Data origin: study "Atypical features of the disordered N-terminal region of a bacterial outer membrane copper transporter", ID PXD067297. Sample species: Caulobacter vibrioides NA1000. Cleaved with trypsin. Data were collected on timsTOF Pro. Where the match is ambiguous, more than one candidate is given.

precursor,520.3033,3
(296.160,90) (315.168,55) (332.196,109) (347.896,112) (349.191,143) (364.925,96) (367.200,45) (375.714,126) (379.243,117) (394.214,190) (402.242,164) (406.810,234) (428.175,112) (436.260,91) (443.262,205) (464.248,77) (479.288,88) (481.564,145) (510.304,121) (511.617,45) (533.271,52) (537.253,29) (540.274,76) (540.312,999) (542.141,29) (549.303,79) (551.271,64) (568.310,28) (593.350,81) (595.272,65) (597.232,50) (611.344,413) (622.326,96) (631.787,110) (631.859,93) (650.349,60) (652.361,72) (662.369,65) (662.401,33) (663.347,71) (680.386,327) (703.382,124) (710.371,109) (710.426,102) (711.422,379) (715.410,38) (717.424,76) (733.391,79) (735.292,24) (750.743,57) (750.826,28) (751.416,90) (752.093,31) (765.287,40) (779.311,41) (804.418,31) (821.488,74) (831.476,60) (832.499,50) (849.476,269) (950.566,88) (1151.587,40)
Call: AKPPTPASVVAPPQAK
Match probability: 0.99
Other contenders: none found
Molecular formula: C71H119N19O20; Theoretical neutral mass: 1557.8879 Da; Precursor mass error: +0.1 ppm; Intensity explained: 46%; Bond coverage: 8 of 15; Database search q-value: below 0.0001; Protein match: phospholipase C (CCNA_03126, A0A0H3CCF7); Order taken from the database: A1-K2, P4-A7, P13-K16
What each peak is: y4 443.26, y5 540.31, y6 611.34, y7 710.43, y13(2+) 631.86, y14(2+) 680.39, b7(2+) 332.20, b8(2+) 375.71, b9 849.48, b11(2+) 510.30, b8-NH3 733.39, b8-NH3(2+) 367.20, b9-H2O 831.48, b14-H2O(2+) 662.37, a9 821.49, int. PPT 296.16, int. PPTPA 464.25